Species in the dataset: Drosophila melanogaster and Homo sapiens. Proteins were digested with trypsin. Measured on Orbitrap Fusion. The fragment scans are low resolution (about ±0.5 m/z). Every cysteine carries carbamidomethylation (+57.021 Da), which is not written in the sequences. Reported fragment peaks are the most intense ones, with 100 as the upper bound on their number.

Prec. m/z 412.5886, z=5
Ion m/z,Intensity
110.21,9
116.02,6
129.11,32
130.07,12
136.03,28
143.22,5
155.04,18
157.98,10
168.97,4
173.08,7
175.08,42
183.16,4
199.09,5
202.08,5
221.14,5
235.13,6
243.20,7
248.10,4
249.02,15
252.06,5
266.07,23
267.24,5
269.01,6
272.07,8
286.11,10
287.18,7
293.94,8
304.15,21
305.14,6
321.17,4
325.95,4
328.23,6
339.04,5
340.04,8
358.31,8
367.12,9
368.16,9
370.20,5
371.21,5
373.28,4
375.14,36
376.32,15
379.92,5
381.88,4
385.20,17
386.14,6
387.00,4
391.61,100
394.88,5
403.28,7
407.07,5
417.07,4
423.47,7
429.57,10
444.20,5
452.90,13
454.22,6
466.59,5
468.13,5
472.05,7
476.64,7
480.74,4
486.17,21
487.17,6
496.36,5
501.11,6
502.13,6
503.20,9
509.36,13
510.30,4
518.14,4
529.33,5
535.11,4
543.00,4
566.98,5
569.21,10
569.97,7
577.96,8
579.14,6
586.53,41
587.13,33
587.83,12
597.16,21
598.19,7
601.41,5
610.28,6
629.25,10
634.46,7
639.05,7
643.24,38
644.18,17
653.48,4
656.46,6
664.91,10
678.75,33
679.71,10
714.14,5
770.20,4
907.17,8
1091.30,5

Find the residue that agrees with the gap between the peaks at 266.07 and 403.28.
The separation is 137.21, consistent with histidine (H) at residue mass 137.06.

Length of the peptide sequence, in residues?
Length: 17 residues.

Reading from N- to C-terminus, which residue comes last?
That is arginine (R).

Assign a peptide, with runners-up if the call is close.
HQHMHDRDDLAAEQAER [high]

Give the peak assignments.
157.98 (y1-NH3), 175.08 (y1), 248.10 (b2-H2O), 249.02 (b2-NH3), 266.07 (b2), 286.11 (y2-H2O), 304.15 (y2), 375.14 (y3), 385.20 (b3-H2O), 391.61 (b9+++), 403.28 (b3), 444.20 (y8++), 452.90 (b11+++), 486.17 (y4-NH3), 487.17 (y4-NH3 iso1), 503.20 (y4), 509.36 (y13+++), 529.33 (b8++), 586.53 (b9++), 643.24 (b10++), 678.75 (b11++)

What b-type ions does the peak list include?
b2, b3, b8, b9, b10 and b11.

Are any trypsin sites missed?
No cut occurred after R7, so the count is 1.